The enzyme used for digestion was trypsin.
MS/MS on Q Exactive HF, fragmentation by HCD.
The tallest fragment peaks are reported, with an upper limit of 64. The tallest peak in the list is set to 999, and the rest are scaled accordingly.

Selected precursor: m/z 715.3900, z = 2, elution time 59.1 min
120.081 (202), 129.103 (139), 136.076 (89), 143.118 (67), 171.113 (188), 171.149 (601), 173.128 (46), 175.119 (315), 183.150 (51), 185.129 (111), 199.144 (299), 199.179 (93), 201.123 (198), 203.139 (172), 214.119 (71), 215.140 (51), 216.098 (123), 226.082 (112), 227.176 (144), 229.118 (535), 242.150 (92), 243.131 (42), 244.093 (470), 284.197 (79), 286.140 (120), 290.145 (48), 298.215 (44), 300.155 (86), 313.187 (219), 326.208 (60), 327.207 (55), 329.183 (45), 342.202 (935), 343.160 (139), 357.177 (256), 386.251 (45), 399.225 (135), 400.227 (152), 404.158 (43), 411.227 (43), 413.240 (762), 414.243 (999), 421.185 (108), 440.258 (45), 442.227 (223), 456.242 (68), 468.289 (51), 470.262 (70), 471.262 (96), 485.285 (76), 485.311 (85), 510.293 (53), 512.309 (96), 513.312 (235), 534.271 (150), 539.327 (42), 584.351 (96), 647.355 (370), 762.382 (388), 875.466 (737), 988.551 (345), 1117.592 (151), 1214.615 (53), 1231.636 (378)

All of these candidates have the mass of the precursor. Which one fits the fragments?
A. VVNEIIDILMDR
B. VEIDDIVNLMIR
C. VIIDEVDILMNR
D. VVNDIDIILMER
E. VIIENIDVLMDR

A
Matches among the b and y ions: 13 for A, 3 for B, 1 for C, 5 for D and 4 for E.

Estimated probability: 0.99
Peaks accounted for: 171.149 a2 | 175.119 y1 | 199.144 b2 | 290.145 y2 | 313.187 b3 | 342.202 int IID | 343.160 int VNE | 357.177 int NEI | 404.158 y3-NH3 | 421.185 y3 | 442.227 b4 | 470.262 int NEII | 534.271 y4 | 647.355 y5 | 762.382 y6 | 875.466 y7 | 988.551 y8 | 1117.592 y9 | 1214.615 y10-NH3 | 1231.636 y10